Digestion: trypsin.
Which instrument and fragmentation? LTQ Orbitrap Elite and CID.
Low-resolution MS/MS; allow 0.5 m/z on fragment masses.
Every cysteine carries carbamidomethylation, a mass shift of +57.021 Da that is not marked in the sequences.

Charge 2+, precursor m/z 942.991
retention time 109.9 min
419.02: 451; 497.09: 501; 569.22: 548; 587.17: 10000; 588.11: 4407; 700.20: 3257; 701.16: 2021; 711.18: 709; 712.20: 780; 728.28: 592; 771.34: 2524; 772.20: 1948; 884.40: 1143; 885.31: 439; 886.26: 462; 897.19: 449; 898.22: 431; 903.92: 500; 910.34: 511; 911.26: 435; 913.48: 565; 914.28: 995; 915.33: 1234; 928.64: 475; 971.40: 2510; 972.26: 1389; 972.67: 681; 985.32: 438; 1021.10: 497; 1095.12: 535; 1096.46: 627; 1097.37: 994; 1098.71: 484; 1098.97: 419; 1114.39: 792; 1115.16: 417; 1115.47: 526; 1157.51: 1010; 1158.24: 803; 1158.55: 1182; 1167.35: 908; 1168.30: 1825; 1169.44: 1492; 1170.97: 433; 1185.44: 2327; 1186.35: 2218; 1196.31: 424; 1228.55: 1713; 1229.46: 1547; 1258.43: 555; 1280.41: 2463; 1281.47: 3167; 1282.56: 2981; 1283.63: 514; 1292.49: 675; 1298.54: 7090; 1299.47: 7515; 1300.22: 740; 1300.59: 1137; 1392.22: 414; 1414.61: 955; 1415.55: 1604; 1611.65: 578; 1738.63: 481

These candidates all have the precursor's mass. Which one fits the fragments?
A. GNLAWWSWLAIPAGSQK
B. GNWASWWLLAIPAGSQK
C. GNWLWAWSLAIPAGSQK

C fits best. Counting the matched b and y ions gives 12 for A, 10 for B and 15 for C.

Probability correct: 99%
Annotated peaks:
419.02 → y4
587.17 → y6 +PA
700.20 → y7 +I
771.34 → y8 +A
884.40 → y9 +L
971.40 → y10 +S
1157.51 → y11 +W
1228.55 → y12 +A
1414.61 → y13 +W
728.28 → b6
914.28 → b7 +W
1114.39 → b9 +SL
1185.44 → b10 +A
1298.54 → b11 +I
1738.63 → b16
569.22 → y6-H2O
711.18 → b6-NH3
897.19 → b7-NH3
1096.46 → b9-H2O
1097.37 → b9-NH3
1167.35 → b10-H2O
1280.41 → b11-H2O
1281.47 → b11-NH3
886.26 → a7
588.11 → y6+i
885.31 → y9+i
972.26 → y10+i
1229.46 → y12+i
1282.56 → b11-NH3+i